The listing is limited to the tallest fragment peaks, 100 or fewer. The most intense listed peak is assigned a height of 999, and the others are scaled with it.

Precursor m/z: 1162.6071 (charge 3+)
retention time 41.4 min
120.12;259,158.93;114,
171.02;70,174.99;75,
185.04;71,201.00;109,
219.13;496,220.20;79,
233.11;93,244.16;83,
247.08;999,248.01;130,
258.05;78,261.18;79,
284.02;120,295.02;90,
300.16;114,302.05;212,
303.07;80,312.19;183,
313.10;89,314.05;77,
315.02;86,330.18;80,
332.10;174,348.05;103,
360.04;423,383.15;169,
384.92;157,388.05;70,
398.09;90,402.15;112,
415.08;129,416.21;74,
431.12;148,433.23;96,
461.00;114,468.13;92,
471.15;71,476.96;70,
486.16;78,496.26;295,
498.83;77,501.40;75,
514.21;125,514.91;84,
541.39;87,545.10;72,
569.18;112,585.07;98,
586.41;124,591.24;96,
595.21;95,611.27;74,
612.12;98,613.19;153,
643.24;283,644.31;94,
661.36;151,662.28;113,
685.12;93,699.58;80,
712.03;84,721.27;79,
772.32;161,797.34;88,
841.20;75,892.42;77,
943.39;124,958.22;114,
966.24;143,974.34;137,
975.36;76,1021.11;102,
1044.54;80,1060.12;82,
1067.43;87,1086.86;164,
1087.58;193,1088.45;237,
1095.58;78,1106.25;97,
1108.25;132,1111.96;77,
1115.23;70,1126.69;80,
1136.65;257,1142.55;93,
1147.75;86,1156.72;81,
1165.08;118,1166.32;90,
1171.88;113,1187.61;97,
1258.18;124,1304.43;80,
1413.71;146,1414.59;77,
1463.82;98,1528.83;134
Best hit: VFIAETPTLAIDWVQLEANSTVLSDEFLAHR (confidence 0.99)
Modified residues: none | Molecular formula: C159H245N39O49 | Precursor mass error: +3.3 ppm | Share of listed intensity explained: 37% | From protein: DNA-directed RNA polymerase II subunit RPB3 (Polr2C, O97183) | Residues: 37-67 | Organism: Drosophila melanogaster | Measured neutral mass: 3484.799 Da
Peak assignments: immonium F 120.12 | immonium W 158.93 | y1 174.99 | a2 219.13 | b2 247.08 | y2-NH3 295.02 | y2 312.19 | a3 332.10 | b3 360.04 | y3 383.15 | b4 431.12 | y4 496.26 | y5 or b6-H2O 643.24 | b6 661.36 | y6 772.32 | y16-H2O^2 892.42 | y8 974.34 | y8 M+1 975.36 | y9 1087.58 | y19^2 1108.25 | y26^2 1463.82

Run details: Organisms in this study: Drosophila melanogaster and Homo sapiens. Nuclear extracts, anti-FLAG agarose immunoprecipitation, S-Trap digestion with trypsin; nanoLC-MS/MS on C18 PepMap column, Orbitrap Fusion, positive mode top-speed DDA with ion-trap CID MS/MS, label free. Protease for the digest: trypsin. Acquisition was done on Orbitrap Fusion. Fragment masses are of low resolution, good to about 0.5 m/z.